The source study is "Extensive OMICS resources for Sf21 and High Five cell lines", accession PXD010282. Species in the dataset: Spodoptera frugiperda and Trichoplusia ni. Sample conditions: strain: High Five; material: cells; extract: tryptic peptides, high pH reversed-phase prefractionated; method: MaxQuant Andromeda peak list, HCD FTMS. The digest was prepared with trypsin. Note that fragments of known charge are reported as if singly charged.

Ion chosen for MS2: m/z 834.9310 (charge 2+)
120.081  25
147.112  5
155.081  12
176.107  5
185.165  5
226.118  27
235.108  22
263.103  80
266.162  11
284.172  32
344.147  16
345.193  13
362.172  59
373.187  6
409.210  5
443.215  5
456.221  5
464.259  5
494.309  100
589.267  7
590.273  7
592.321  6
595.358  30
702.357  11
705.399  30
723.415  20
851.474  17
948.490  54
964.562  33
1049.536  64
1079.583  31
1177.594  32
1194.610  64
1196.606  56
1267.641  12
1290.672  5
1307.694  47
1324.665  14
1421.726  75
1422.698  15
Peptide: FDVLDDLQQTPLHK
Estimated confidence: very high, 99%
Modifications: none; Precursor mass error: -2.7 ppm; Intensity explained: 62%; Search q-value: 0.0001; Protein match: asparaginase (LOC113504784, A0A7E5WQV4); Measured neutral mass: 1667.847 Da; Residues whose order the peaks leave open: F1-D2, P11-L12
Fragment ions:
* 120.08 = immonium F
* 147.11 = y1
* 235.11 = a2
* 263.10 = b2
* 266.16 = y2-H2O
* 284.17 = y2
* 344.15 = int(LDD)
* 362.17 = b3
* 443.22 = int(DVLD)
* 494.31 = y4
* 595.36 = y5
* 705.40 = y6-H2O
* 723.42 = y6
* 851.47 = y7
* 964.56 = y8
* 1079.58 = y9
* 1177.59 = y10-NH3
* 1194.61 = y10
* 1290.67 = y11-NH3
* 1307.69 = y11